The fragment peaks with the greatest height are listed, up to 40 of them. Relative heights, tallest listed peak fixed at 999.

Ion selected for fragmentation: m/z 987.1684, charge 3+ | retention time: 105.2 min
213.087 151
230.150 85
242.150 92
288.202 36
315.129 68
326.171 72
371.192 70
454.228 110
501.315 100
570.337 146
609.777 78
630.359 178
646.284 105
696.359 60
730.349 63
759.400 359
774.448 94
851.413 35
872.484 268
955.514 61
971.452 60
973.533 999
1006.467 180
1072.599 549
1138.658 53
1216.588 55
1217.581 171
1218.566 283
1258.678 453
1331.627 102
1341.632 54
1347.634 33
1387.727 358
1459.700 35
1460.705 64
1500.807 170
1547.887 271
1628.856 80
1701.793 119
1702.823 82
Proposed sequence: MTKPFTDANPDIQLEWVTLEENVLR
Confidence: confident, 99%
Could also be: nothing close
Modifications: none
Elemental formula: C132H207N33O42S
Bond coverage: 13 of 24
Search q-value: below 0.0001
Organism: Paracoccus denitrificans
Stretches of unproven order: M1-N9, P10-D11, N22-V23, L24-R25
Identified fragments: 973.533: y8; 1072.599: y9; 1258.678: y10; 759.400: y6; 1387.727: y11; 872.484: y7; 1006.467: b9; 630.359: y5; 1500.807: y12; 213.087: int. PD; 454.228: int. PDIQ; 646.284: int. PFTDAN; 1331.627: b12; 501.315: y4; 242.150: int. IQ; 230.150: int. TK; 1628.856: y13; 609.777: b11^2; 326.171: int. PDI; 371.192: int. QLE; 730.349: b13^2; 955.514: y8-18; 696.359: int. PDIQLE; 288.202: y2; 851.413: b15^2; 1459.700: b13

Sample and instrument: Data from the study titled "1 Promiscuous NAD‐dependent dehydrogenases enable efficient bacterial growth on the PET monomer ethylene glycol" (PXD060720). The analysed material came from Paracoccus denitrificans SD1. Experimental condition: material: cells. Digestion protease: trypsin. Peptides were fragmented with HCD and the spectra were recorded on Orbitrap Exploris 480.